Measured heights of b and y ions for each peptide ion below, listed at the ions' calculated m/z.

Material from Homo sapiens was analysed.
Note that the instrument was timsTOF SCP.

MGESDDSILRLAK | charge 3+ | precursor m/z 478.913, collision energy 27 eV
m=331.234 h=100 [y3]
m=458.285 h=76 [y8^2]
m=487.335 h=67 [y4]
m=559.314 h=41 [y10^2]
m=600.419 h=67 [y5]
m=623.836 h=56 [y11^2]
m=652.346 h=45 [y12^2]
m=713.503 h=99 [y6]
m=800.535 h=31 [y7]
m=915.562 h=57 [y8]
m=1117.621 h=35 [y10]

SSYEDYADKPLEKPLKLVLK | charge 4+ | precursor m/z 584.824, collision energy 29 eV
m=260.197 h=100 [y2]
m=338.135 h=44 [b3]
m=405.794 h=41 [y7^2]
m=472.349 h=11 [y4]
m=600.444 h=76 [y5]
m=639.431 h=43 [y11^2]
m=703.479 h=9 [y12^2]
m=713.528 h=10 [y6]
m=760.992 h=56 [y13^2]
m=796.511 h=68 [y14^2]
m=810.581 h=55 [y7]
m=816.305 h=20 [b7]
m=1277.855 h=8 [y11]

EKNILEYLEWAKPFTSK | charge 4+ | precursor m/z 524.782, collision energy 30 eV
m=234.145 h=72 [y2]
m=335.193 h=50 [y3]
m=372.188 h=39 [b3]
m=482.261 h=100 [y4]
m=485.272 h=28 [b4]
m=579.314 h=79 [y5]
m=707.409 h=44 [y6]
m=727.398 h=30 [b6]
m=778.446 h=36 [y7]
m=964.525 h=21 [y8]

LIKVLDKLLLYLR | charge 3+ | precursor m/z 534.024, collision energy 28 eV
m=227.175 h=40 [b2]
m=288.203 h=28 [y2]
m=355.270 h=43 [b3]
m=405.776 h=10 [b7^2]
m=451.266 h=32 [y3]
m=454.339 h=30 [b4]
m=459.810 h=42 [y7^2]
m=462.318 h=45 [b8^2]
m=517.324 h=41 [y8^2]
m=518.860 h=21 [b9^2]
m=564.350 h=100 [y4]
m=567.423 h=23 [b5]
m=573.866 h=65 [y9^2]
m=575.402 h=41 [b10^2]
m=623.400 h=39 [y10^2]
m=677.434 h=24 [y5]
m=682.450 h=19 [b6]
m=687.448 h=36 [y11^2]
m=790.519 h=42 [y6]
m=810.545 h=14 [b7]
m=918.614 h=28 [y7]
m=923.629 h=17 [b8]
m=1033.641 h=5 [y8]
m=1146.724 h=14 [y9]

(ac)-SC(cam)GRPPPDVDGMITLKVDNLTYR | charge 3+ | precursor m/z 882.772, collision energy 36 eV
m=349.158 h=48 [b6^2]
m=439.230 h=21 [y3]
m=455.198 h=44 [b8^2]
m=503.203 h=40 [b4]
m=504.777 h=58 [y8^2]
m=552.314 h=40 [y4]
m=561.319 h=43 [y9^2]
m=562.245 h=29 [b10^2]
m=590.756 h=100 [b11^2]
m=611.843 h=52 [y10^2]
m=656.276 h=58 [b12^2]
m=666.357 h=34 [y5]
m=697.309 h=37 [b6]
m=712.818 h=43 [b13^2]
m=762.416 h=45 [y13^2]
m=781.384 h=20 [y6]
m=819.884 h=58 [b15^2]
m=880.452 h=83 [y7]
m=909.388 h=35 [b8]
m=933.466 h=25 [b17^2]
m=975.504 h=43 [y17^2]
m=1008.547 h=41 [y8]
m=1121.631 h=20 [y9]
m=1155.067 h=7 [b21^2]
m=1311.546 h=17 [b12]

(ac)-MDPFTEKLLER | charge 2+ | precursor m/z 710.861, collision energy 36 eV
m=289.085 h=41 [b2]
m=304.162 h=56 [y2]
m=386.138 h=35 [b3]
m=417.246 h=68 [y3]
m=530.330 h=100 [y4]
m=533.206 h=34 [b4]
m=634.254 h=37 [b5]
m=658.425 h=38 [y5]
m=787.467 h=50 [y6]
m=888.515 h=47 [y7]
m=1004.476 h=7 [b8]
m=1035.583 h=60 [y8]
m=1132.636 h=29 [y9]
m=1247.663 h=7 [y10]

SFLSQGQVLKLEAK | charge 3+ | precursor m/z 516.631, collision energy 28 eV
m=218.150 h=65 [y2]
m=235.108 h=67 [b2]
m=347.193 h=79 [y3]
m=460.277 h=69 [y4]
m=493.306 h=55 [y9^2]
m=557.335 h=94 [y10^2]
m=588.372 h=40 [y5]
m=600.851 h=78 [y11^2]
m=601.351 h=53 [b11^2]
m=657.393 h=100 [y12^2]
m=701.456 h=15 [y6]
m=800.524 h=32 [y7]
m=928.583 h=20 [y8]
m=985.604 h=37 [y9]

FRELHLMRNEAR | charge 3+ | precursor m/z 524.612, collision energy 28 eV
m=246.156 h=43 [y2]
m=342.185 h=86 [b5^2]
m=375.199 h=34 [y3]
m=388.695 h=90 [y6^2]
m=398.727 h=30 [b6^2]
m=433.219 h=41 [b3]
m=445.237 h=51 [y7^2]
m=464.247 h=69 [b7^2]
m=489.242 h=47 [y4]
m=513.767 h=48 [y8^2]
m=542.298 h=47 [b8^2]
m=546.303 h=29 [b4]
m=570.309 h=34 [y9^2]
m=634.830 h=49 [y10^2]
m=663.840 h=100 [b10^2]
m=683.362 h=31 [b5]
m=699.359 h=51 [b11^2]
m=1197.631 h=54 [b9]

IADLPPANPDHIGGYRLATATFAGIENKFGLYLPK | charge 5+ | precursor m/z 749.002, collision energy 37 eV
m=244.166 h=47 [y2]
m=300.155 h=100 [b3]
m=413.239 h=56 [b4]
m=520.313 h=31 [y4]
m=540.316 h=35 [y9^2]
m=571.285 h=59 [b11^2]
m=604.837 h=44 [y10^2]
m=689.890 h=41 [y12^2]
m=690.419 h=53 [y6]
m=837.487 h=45 [y7]
m=900.973 h=36 [b17^2]
m=965.582 h=47 [y8]
m=1004.505 h=38 [b10]
m=1079.625 h=17 [y9]
m=1554.799 h=8 [b30^2]

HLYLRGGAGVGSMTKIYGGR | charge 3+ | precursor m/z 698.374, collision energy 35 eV
m=251.150 h=53 [b2]
m=289.162 h=55 [y3]
m=347.206 h=50 [y6^2]
m=397.730 h=58 [y7^2]
m=414.214 h=54 [b3]
m=452.225 h=49 [y4]
m=463.250 h=23 [y8^2]
m=463.254 h=50 [b9^2]
m=506.766 h=51 [y9^2]
m=512.788 h=56 [b10^2]
m=535.277 h=68 [y10^2]
m=541.299 h=69 [b11^2]
m=565.309 h=100 [y5]
m=584.811 h=40 [y11^2]
m=584.815 h=50 [b12^2]
m=613.322 h=68 [y12^2]
m=677.351 h=86 [y14^2]
m=683.399 h=21 [b5]
m=693.404 h=40 [y6]
m=700.859 h=62 [b14^2]
m=764.906 h=60 [b15^2]
m=783.912 h=66 [y16^2]
m=794.452 h=43 [y7]
m=797.442 h=50 [b7]
m=840.454 h=74 [y17^2]
m=868.479 h=21 [b8]
m=921.986 h=61 [y18^2]
m=925.492 h=8 [y8]
m=925.500 h=32 [b9]
m=931.491 h=17 [b18^2]
m=978.528 h=53 [y19^2]
m=1012.524 h=37 [y9]

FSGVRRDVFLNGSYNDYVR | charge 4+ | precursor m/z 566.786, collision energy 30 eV
m=352.204 h=29 [b6^2]
m=409.717 h=42 [b7^2]
m=437.251 h=51 [y3]
m=459.251 h=70 [b8^2]
m=532.785 h=32 [b9^2]
m=552.278 h=83 [y4]
m=589.327 h=52 [b10^2]
m=646.349 h=29 [b11^2]
m=666.321 h=70 [y5]
m=674.860 h=100 [b12^2]
m=718.376 h=40 [b13^2]
m=829.384 h=34 [y6]

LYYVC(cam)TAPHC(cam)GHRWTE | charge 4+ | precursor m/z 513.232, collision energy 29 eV
m=249.108 h=41 [y2]
m=277.155 h=56 [b2]
m=364.677 h=16 [y5^2]
m=435.187 h=45 [y3]
m=440.218 h=44 [b3]
m=539.286 h=45 [b4]
m=541.733 h=100 [y8^2]
m=590.259 h=49 [y9^2]
m=591.289 h=43 [y4]
m=625.778 h=74 [y10^2]
m=633.276 h=52 [b10^2]
m=676.302 h=59 [y11^2]
m=699.317 h=21 [b5]
m=728.347 h=26 [y5]
m=756.317 h=98 [y12^2]
m=785.369 h=23 [y6]
m=805.851 h=22 [y13^2]
m=945.400 h=88 [y7]
m=1179.511 h=34 [y9]

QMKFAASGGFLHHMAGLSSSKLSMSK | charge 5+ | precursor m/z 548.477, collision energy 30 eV
m=234.145 h=64 [y2]
m=260.106 h=44 [b2]
m=303.657 h=27 [b5^2]
m=347.202 h=31 [y6^2]
m=365.185 h=31 [y3]
m=388.201 h=39 [b3]
m=411.202 h=39 [b8^2]
m=452.217 h=100 [y4]
m=534.292 h=72 [y10^2]
m=535.270 h=39 [b4]
m=565.301 h=40 [y5]
m=606.307 h=40 [b5]
m=638.319 h=51 [b12^2]
m=677.344 h=48 [b6]
m=693.396 h=37 [y6]
m=732.371 h=69 [y14^2]
m=764.376 h=16 [b7]
m=780.428 h=16 [y7]
m=800.900 h=45 [y15^2]
m=807.887 h=33 [b15^2]
m=821.397 h=19 [b8]
m=857.442 h=27 [y16^2]
m=867.460 h=52 [y8]
m=954.492 h=31 [y9]